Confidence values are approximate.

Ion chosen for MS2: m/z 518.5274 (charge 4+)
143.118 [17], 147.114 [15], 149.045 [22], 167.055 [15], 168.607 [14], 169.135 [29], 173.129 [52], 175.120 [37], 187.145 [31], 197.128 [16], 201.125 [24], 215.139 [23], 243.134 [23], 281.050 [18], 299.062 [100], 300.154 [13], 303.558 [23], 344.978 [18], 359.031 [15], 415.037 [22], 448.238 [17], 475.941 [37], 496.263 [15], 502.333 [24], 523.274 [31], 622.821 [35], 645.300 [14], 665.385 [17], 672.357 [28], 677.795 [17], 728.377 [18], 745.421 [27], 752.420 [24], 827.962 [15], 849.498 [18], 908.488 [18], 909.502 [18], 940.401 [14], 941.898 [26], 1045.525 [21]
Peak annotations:
175.120 y1
502.333 y4
745.421 y6
908.488 y7
1045.525 y8
523.274 y8²⁺
622.821 y10²⁺
672.357 y11²⁺
243.134 b2
300.154 b3
728.377 b7
215.139 a2
Call: LEGVLSEVAQHYQDTLIR
Certainty: 99%
Alternatives: none in contention
Chemical formula: C91H147N25O30
Calculated monoisotopic mass: 2070.0746 Da
Matched intensity: 31%
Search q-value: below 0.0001
Protein match: Ras GTPase-activating-like protein IQGAP1 (IQGAP1, A0A3Q1MIB0)
Protein positions: 568-585

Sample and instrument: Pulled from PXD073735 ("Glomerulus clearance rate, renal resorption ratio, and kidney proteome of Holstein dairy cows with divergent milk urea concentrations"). Organism of origin: Bos taurus. Experimental condition: strain: German Holstein; material: kidney cortex and medulla; medium: total mixed ration, 15% crude protein. Proteins were subjected to digestion with trypsin. Spectrometer: Q Exactive HF.